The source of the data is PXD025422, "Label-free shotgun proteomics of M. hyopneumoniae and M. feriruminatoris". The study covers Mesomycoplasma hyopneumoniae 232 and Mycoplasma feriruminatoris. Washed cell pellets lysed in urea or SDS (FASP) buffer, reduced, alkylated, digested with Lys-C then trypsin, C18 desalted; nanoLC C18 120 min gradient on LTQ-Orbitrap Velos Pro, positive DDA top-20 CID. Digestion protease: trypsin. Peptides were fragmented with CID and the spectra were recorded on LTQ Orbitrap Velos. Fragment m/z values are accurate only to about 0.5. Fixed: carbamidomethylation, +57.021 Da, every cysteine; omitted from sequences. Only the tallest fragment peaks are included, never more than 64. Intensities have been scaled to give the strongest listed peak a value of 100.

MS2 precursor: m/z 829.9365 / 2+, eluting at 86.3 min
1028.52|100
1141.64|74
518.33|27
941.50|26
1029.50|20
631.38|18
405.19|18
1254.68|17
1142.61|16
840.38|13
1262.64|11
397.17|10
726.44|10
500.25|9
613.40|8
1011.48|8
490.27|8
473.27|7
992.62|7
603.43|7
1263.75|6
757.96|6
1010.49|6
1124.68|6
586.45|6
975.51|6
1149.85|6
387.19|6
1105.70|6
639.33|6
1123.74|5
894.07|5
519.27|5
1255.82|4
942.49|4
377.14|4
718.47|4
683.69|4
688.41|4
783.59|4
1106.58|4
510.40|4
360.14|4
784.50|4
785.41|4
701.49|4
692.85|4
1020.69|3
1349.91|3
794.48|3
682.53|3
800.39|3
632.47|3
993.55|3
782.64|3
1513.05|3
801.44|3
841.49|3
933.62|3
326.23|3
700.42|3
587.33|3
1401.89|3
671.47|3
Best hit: SGLFIISTNSELSYK (0.99)
Elemental formula: C75H119N17O25
Theoretical neutral mass: 1657.8563 Da
Precursor error: +1.3 ppm
Explained intensity: 80%
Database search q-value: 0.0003
Organism: Mesomycoplasma hyopneumoniae
Observed mass: 1657.858 Da
Peak annotations: {"y9": 1028.52, "y10": 1141.64, "b5": 518.33, "y8": 941.50, "y9 isotope": 1029.50, "b6": 631.38, "b4": 405.19, "y11": 1254.68, "y10 isotope": 1142.61, "y7": 840.38, "b12": 1262.64, "y3": 397.17, "y6": 726.44, "b5-H2O": 500.25, "b6-H2O": 613.40, "y9-NH3": 1011.48, "a5": 490.27, "a10": 992.62, "a6": 603.43, "b12 isotope": 1263.75, "y13²⁺": 757.96, "y9-H2O": 1010.49, "b4-H2O": 387.19, "y5": 639.33, "b5 isotope": 519.27, "y11 isotope": 1255.82, "y8 isotope": 942.49, "b7": 718.47, "y4": 510.40, "b10": 1020.69, "b6 isotope": 632.47, "y7 isotope": 841.49, "b9": 933.62, "b7-H2O": 700.42, "y12": 1401.89}